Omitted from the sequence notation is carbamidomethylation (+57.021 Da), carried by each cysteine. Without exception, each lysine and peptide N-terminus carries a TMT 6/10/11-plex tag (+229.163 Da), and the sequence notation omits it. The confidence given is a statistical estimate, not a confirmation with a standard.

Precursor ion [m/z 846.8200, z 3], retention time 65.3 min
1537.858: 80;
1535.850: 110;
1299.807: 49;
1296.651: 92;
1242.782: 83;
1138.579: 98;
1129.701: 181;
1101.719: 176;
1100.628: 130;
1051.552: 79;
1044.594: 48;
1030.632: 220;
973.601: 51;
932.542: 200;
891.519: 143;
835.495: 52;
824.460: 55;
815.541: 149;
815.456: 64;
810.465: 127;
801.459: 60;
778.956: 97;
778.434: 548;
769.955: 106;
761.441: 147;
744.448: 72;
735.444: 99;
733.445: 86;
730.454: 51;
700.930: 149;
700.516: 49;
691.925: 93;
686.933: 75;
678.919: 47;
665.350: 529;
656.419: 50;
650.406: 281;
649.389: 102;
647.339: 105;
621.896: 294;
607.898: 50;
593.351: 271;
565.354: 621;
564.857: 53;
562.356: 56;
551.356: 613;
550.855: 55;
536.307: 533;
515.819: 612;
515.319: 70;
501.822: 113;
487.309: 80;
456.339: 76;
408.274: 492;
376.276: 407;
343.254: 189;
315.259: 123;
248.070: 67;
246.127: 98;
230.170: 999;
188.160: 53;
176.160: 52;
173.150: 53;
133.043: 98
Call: LKDTGGVLGTSCILECK
Chance of being right: 0.99
Chemical formula: C101[13C]12H195N24[15N]3O33S2
Mass error: +8.5 ppm
Intensity explained: 70%
Backbone bonds with an ion: 15 of 16
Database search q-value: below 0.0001
Protein match: Titin (Ttn, A2ASS6)
Location: 6694-6710
Observed mass: 2537.438 Da
Residues the ladder does not order: T4-G5
Explained peaks: 133.043 imm C(cam), 230.170 whole tag, 248.070 SC internal, 315.259 a1, 343.254 b1, 376.276 y1, 408.274 b3^2, 487.309 b5^2, 515.819 b6^2, 536.307 y2, 565.354 b7^2, 621.896 b8^2, 647.339 y3-18, 650.406 b9^2, 665.350 y3, 691.925 b10-18^2, 700.516 b2, 700.930 b10^2, 735.444 b11-18^2, 744.448 b11^2, 778.434 y4, 815.456 b12-18^2, 815.541 b3, 824.460 b12^2, 891.519 y5, 973.601 b5, 1030.632 b6, 1051.552 y6, 1129.701 b7, 1138.579 y7, 1242.782 b8, 1296.651 y9, 1299.807 b9

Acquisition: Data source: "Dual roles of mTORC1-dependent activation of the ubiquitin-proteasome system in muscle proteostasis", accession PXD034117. This one is from Mus musculus. Cleavage enzyme: trypsin. Which instrument? Q Exactive HF.